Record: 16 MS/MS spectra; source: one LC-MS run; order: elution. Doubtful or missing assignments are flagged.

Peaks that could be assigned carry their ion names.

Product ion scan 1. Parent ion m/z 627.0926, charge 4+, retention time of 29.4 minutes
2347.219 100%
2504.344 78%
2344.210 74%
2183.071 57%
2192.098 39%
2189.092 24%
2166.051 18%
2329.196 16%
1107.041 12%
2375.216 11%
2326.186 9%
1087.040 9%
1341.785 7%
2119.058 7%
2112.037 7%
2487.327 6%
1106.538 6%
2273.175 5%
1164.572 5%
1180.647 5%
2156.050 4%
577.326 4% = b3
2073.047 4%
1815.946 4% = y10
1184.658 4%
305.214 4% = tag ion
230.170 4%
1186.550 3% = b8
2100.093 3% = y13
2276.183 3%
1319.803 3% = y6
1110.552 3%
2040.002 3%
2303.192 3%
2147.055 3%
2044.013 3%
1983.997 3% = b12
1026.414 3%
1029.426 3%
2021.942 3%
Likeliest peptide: (+304.21)-TGNLTEEDK(+304.21)HNNAK(+304.21) + a sodium ion in place of a proton (+21.982 Da) (site open)
Probability: 0.35
Other candidates: other (confidence 0.65)

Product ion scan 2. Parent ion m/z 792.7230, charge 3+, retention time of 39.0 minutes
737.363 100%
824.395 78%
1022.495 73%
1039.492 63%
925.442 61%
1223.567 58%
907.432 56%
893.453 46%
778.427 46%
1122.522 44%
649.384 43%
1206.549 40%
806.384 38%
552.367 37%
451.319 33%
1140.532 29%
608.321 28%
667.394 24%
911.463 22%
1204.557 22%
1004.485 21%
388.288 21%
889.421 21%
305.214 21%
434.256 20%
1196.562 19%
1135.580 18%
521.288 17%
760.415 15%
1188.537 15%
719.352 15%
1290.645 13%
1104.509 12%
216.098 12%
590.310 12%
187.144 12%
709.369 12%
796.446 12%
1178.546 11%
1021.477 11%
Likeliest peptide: no confident match

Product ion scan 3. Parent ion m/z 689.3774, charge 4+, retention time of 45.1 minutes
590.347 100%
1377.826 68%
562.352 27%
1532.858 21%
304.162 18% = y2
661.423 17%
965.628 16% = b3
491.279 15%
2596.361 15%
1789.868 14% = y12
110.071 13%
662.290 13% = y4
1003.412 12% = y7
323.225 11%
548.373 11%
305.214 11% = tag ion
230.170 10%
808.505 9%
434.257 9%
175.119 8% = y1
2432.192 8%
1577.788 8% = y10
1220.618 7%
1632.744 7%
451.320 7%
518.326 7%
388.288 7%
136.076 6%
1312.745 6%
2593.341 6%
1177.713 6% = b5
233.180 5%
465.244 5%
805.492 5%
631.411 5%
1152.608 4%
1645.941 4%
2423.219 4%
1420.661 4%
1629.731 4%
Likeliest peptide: (+304.21)-IK(+304.21)DPDAAK(+304.21)PEDWD(+57.02)ER
Probability: 0.40
Other candidates: other (confidence 0.60)

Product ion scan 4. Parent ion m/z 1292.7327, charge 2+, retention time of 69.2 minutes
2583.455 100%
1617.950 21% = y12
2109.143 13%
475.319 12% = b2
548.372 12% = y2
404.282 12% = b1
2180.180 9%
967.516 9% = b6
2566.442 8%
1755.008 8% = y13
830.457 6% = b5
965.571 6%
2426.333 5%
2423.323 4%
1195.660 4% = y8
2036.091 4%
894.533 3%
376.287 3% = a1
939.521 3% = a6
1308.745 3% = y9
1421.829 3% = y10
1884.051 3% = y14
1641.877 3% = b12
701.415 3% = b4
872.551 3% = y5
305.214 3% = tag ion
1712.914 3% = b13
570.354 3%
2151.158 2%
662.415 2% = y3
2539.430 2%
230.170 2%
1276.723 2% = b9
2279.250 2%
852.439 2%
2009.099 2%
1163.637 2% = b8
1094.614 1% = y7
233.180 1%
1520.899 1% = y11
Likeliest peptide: (+304.21)-VAPEEHPVLLTEAPLNPK(+304.21) and a sodium ion in place of a proton (+21.982 Da), position not fixed by the fragments
Probability: 0.90

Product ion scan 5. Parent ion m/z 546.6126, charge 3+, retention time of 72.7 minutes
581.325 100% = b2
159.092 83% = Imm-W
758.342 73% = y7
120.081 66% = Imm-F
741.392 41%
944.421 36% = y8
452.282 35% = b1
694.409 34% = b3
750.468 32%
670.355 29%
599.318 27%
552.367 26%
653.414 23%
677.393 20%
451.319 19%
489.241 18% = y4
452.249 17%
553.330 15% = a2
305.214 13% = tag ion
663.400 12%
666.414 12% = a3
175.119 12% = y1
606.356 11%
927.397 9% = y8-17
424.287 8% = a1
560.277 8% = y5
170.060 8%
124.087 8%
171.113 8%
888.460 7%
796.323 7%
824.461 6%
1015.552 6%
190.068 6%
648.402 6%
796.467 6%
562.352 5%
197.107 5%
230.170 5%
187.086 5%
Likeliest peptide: (+304.21)-FEIWDT(-18.01)AGQER
Probability: 0.55
Other candidates: (+304.21)-FEIWD(-18.01)TAGQER (confidence 0.35)
The fragments leave the site open.

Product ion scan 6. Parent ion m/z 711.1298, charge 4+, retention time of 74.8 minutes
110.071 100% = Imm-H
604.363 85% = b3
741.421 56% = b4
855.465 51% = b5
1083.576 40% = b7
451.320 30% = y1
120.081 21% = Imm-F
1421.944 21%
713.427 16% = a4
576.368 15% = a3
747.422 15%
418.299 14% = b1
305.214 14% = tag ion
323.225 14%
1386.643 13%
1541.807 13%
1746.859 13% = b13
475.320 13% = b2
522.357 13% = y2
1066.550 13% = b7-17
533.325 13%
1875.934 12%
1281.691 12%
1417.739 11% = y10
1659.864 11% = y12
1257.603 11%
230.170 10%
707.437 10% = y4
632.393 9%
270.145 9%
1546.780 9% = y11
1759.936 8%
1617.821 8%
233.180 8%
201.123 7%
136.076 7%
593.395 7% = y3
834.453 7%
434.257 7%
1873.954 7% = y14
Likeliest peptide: (+304.21)-LGEHNIDVLEGNEQFINAAK(+304.21) with a sodium ion in place of a proton (+21.982 Da) (unlocalised)
Probability: 0.90

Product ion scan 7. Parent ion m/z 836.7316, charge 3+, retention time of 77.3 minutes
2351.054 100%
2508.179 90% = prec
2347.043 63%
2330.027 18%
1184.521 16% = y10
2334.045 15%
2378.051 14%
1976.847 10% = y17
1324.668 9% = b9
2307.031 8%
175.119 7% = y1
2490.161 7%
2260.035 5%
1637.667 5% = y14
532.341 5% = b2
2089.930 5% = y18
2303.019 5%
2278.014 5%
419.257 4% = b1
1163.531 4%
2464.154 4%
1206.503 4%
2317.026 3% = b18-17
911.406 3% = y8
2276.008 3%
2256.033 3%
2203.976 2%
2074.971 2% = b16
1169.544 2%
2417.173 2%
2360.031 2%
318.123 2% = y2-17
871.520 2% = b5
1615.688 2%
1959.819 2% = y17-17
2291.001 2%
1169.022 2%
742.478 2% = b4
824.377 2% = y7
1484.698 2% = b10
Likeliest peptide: (+304.21)-NLPIENTTDC(+57.02)LSTMASVC(+57.02)R and a sodium ion in place of a proton (+21.982 Da), position not fixed by the fragments
Probability: 0.90

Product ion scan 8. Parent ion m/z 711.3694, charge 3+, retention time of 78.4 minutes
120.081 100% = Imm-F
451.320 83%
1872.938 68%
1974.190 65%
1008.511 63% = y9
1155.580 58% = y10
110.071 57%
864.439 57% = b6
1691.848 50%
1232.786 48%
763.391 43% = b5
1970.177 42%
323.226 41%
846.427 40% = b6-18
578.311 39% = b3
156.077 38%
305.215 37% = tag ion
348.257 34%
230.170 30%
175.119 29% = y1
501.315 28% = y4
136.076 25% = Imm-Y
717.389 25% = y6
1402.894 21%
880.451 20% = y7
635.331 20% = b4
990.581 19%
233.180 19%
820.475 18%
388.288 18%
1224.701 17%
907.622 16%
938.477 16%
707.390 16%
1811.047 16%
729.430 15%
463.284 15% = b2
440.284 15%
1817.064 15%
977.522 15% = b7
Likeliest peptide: (+304.21)-SADGQTLFAGYTDNLVR
Probability: 0.99
PTMs: a TMTpro tag on the N-terminus
Mass error: -0.3 ppm
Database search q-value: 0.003
Stretches of unproven order: S1-A2, A9-G10, T12-D13, N14-V16

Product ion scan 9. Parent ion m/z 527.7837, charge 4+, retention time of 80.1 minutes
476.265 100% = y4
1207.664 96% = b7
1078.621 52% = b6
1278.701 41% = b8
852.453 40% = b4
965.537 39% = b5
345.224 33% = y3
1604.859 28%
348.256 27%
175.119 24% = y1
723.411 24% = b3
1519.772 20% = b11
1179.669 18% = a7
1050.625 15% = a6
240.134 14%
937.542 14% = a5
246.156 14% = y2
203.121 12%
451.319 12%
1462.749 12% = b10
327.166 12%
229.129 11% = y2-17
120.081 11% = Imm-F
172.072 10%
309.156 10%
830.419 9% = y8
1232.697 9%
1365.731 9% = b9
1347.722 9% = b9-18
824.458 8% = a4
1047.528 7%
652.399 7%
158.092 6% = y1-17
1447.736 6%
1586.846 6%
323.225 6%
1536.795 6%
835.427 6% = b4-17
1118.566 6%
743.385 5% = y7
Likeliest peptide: (+304.21)-RFDEILEASD(-18.01)GIMVAR
Probability: 0.75
Other candidates: (+304.21)-RFDEILEAS(-18.01)DGIMVAR (confidence 0.10)
The fragments leave the site open.

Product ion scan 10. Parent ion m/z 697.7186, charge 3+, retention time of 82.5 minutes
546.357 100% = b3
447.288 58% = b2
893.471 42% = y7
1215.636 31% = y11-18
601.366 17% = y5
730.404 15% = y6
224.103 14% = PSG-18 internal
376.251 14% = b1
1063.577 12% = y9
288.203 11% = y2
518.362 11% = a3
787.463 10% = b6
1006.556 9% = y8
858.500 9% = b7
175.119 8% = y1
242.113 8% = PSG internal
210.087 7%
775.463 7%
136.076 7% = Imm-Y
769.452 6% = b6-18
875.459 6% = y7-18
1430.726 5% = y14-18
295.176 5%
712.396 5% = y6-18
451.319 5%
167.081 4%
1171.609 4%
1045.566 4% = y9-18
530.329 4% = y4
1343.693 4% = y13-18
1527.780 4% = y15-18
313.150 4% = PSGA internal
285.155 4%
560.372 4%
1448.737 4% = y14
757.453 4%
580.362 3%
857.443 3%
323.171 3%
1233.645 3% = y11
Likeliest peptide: (+304.21)-AAVPSGAST(-18.01)GIYEALELR
Probability: 0.50
Other candidates: (+304.21)-AAVPSGAS(-18.01)TGIYEALELR (confidence 0.40)
The fragments leave the site open.

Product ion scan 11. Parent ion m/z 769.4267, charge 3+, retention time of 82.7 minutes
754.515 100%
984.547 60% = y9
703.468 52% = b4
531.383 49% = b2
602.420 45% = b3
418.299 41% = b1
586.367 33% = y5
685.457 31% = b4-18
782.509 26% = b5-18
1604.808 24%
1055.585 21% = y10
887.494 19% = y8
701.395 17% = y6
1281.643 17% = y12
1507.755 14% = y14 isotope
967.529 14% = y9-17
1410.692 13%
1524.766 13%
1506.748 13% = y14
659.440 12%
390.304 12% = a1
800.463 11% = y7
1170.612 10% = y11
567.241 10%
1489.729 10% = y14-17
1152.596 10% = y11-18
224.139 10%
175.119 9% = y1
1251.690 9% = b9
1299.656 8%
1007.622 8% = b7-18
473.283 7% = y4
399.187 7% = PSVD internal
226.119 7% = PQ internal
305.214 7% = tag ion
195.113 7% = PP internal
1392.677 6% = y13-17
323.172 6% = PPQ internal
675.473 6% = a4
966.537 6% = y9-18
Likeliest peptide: (+304.21)-ILATPPQE(-18.01)DAPSVDIANIR
Probability: 0.30
Other candidates: (+304.21)-ILATPPQED(-18.01)APSVDIANIR (confidence 0.10); other (confidence 0.60)
The fragments leave the site open.

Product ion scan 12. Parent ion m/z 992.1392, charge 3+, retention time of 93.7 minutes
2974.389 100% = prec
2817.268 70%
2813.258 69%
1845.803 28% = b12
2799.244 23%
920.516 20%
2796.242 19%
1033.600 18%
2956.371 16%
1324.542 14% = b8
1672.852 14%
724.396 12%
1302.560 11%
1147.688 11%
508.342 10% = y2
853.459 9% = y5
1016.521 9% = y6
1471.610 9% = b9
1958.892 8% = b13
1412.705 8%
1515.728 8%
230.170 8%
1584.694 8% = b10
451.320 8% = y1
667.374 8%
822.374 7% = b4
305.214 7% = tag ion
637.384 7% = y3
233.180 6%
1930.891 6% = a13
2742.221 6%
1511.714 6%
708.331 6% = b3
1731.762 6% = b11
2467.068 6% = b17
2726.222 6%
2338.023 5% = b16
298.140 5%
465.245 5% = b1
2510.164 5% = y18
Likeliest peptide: (+304.21)-C(+57.02)NENYTTDFIFNLYSEEGK(+304.21) with a sodium ion in place of a proton (+21.982 Da) (unlocalised)
Probability: 0.90

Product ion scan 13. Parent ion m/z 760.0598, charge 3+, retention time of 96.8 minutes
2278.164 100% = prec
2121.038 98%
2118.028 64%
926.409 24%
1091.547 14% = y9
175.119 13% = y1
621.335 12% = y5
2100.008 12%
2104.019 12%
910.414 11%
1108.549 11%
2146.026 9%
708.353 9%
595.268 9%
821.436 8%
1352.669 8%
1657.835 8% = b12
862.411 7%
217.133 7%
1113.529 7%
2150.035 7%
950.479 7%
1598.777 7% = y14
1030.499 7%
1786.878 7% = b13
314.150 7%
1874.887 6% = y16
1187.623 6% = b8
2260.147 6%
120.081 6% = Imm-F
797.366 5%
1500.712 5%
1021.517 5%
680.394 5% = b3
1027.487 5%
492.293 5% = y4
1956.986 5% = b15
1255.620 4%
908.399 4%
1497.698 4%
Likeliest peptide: (+304.21)-VFEVSLADLQNDEVAFR with a sodium ion in place of a proton (+21.982 Da); the site is not settled
Probability: 0.40
Other candidates: other (confidence 0.60)

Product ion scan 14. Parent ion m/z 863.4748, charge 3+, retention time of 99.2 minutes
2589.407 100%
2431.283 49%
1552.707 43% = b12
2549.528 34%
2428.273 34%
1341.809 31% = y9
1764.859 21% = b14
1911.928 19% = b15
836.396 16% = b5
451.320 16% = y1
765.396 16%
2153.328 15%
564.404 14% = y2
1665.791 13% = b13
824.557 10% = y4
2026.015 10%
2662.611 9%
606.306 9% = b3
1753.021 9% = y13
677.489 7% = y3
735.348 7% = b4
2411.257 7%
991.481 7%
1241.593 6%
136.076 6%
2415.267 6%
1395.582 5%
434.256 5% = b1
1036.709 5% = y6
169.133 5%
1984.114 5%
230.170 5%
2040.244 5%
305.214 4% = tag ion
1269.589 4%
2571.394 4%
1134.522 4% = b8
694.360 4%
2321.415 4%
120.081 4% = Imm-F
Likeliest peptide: (+304.21)-EGDETPNSIPADIVFIIK(+304.21) and a sodium ion in place of a proton (+21.982 Da), position not fixed by the fragments
Probability: 0.90

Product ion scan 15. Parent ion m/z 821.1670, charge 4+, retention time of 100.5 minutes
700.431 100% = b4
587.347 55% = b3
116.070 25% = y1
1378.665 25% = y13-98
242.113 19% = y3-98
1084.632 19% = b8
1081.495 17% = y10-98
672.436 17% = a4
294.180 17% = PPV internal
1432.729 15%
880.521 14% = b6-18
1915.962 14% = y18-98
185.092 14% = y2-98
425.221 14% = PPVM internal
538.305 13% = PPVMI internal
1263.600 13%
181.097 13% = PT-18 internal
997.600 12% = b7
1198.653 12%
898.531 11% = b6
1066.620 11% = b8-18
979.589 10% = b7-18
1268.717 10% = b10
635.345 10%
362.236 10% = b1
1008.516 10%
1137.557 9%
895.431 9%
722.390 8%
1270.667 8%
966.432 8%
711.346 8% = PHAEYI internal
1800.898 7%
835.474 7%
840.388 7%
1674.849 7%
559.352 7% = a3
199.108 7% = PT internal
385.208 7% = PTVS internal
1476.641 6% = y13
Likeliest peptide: (+304.21)-GPQLPTVSPSPPVMIPTVPHAEYIEGS(+79.97)P
Probability: 0.85
Other candidates: other (confidence 0.15)
PTMs: a TMTpro tag on the N-terminus and phosphorylation on S27
Mass error: -0.8 ppm
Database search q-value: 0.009
Stretches of unproven order: P2-Q3, P5-T6, P9-S10, P11-I15, P16-S27

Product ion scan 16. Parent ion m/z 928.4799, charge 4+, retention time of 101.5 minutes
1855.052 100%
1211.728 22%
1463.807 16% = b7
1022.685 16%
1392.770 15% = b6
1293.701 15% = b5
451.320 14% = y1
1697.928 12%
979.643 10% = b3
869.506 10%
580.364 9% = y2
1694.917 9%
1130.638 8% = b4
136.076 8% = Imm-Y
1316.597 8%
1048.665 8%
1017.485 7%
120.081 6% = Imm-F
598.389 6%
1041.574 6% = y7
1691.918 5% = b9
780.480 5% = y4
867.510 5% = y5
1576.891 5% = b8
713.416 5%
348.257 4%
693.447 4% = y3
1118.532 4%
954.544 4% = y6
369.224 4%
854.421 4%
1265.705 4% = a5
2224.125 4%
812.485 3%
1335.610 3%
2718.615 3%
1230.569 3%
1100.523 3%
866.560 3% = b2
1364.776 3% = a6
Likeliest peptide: (+304.21)-EK(+304.21)LC(+47.98)YVALDFEQEMATAASSSSLEK(+304.21)
Probability: 0.90
PTMs: a TMTpro tag on the N-terminus, a TMTpro tag on K2, trioxidation on C4 and a TMTpro tag on K25
Mass error: +0.4 ppm
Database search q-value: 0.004
Stretches of unproven order: E1-K2, F10-A18

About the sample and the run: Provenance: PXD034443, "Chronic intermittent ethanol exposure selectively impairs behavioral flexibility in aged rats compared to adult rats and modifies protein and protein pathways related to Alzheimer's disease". This one is from Rattus norvegicus. Experimental condition: material: hippocampus; time: aged (70 weeks old at start); tmt mix: ethanol gavage and water gavage rats; fraction: 24. Digestion protease: trypsin. Measurements were performed with Q Exactive HF as the instrument.